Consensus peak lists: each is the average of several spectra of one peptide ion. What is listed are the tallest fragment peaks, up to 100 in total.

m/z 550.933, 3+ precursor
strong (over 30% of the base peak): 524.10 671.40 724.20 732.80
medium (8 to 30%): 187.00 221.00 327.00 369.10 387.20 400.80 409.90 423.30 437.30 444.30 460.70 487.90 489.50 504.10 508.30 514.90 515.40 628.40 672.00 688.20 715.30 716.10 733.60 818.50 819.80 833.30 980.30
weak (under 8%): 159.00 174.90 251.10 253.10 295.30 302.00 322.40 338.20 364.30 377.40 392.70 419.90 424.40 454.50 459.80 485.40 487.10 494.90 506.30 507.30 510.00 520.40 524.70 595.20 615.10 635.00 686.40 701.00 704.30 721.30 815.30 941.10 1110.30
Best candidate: SVAGEIFEFFTTM[Oxidation]R 0.99
Elemental formula: C75H111N17O23S
Explained intensity: 50%
Taxon: Schizosaccharomyces pombe
Residues whose order the peaks leave open: S1-V2, A3-E5, I6-F7, T12-M13
Explained peaks: 174.90 [y1], 423.30 [y3], 524.10 [y4], 671.40 [y5], 818.50 [y6], 409.90 [y6++], 732.80 [y12++], 187.00 [b2], 444.30 [b5], 704.30 [b7], 833.30 [b8], 980.30 [b9], 595.20 [y9-H2O++], 688.20 [y11-H2O++], 815.30 [b8-H2O], 159.00 [a2], 724.20 [y12-H2O++ or y12-NH3++]

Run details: Organism(s): Schizosaccharomyces pombe. Ion dissociation was performed by CID. Fragment tolerance: 0.5 m/z.